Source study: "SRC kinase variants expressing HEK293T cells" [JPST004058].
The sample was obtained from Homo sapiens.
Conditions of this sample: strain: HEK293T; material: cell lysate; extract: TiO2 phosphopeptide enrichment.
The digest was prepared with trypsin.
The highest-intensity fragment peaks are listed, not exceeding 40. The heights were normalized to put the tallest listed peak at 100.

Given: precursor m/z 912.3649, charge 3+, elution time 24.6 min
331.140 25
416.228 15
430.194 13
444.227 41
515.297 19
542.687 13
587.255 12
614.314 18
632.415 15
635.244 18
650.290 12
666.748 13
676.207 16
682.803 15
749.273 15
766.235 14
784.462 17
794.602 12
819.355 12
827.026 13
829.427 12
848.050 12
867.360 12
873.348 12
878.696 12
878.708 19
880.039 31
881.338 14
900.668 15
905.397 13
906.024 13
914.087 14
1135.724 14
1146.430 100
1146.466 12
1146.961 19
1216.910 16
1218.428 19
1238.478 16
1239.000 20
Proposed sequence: no peptide assigned